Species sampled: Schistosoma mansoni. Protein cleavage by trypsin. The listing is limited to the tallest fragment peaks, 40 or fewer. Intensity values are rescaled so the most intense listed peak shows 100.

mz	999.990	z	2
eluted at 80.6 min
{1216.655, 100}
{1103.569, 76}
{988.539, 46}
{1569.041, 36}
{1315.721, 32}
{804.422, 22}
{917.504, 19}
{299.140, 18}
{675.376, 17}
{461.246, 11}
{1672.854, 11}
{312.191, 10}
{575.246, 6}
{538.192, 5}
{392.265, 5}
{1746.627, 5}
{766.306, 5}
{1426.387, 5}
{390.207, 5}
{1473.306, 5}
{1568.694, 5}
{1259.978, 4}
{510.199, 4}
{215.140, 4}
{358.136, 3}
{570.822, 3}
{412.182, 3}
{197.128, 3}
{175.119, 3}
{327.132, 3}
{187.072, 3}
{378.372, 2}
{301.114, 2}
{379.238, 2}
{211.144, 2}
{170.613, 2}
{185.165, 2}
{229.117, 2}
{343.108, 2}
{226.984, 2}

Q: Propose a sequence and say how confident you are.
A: YYGGNEVIDAIETLAQSR [99%]

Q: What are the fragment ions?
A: [(175.119, "y1"), (187.072, "int DA"), (197.128, "int TL-H2O"), (215.140, "int TL"), (229.117, "int EV"), (299.140, "a2"), (301.114, "int GNE"), (327.132, "b2"), (358.136, "int GGNE"), (390.207, "y3"), (461.246, "y4"), (538.192, "b5-NH3"), (675.376, "y6"), (766.306, "b7-NH3"), (804.422, "y7"), (917.504, "y8"), (988.539, "y9"), (1103.569, "y10"), (1216.655, "y11"), (1315.721, "y12"), (1672.854, "y16")]

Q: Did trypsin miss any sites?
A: None present.

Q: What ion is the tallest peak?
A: You are looking at y11 at m/z 1216.655, which corresponds to the last 11 residues (IDAIETLAQSR), charge 1+.

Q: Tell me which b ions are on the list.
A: b2.